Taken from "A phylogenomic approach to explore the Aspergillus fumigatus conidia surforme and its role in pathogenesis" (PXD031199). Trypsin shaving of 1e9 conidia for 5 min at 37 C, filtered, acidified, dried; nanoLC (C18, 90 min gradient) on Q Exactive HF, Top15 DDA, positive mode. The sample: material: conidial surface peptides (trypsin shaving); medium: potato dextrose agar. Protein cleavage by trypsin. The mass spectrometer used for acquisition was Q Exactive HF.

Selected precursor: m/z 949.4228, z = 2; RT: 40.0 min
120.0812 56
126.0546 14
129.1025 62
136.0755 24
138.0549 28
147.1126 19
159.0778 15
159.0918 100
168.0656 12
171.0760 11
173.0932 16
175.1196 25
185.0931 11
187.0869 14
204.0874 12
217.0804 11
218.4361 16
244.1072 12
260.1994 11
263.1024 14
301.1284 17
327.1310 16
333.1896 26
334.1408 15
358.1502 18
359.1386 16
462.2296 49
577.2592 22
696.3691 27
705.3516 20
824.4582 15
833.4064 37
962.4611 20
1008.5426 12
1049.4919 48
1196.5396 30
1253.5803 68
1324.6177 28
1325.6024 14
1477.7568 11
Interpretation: GGWGDTAGFSEGAKDEASR - 99%
Mods: none
Share of listed intensity explained: 64%
Cleavages seen: 13 of 18
Precursor neutral mass: 1896.831 Da
Termini: one end was not made by the enzyme
Residues whose order the peaks leave open: G1-W3, D5-T6, G12-A13, A17-S18
Assignments: imm F (120.0812), int(AS) (159.0778), imm W (159.0918), int(TA) (173.0932), y1 (175.1196), int(DT) (217.0804), int(GW) (244.1072), b3 (301.1284), y3 (333.1896), b4 (358.1502), int(WGD) (359.1386), y4 (462.2296), y5 (577.2592), y6 (705.3516), y8 (833.4064), y9 (962.4611), y10 (1049.4919), y11 (1196.5396), y12 (1253.5803), y13 (1324.6177)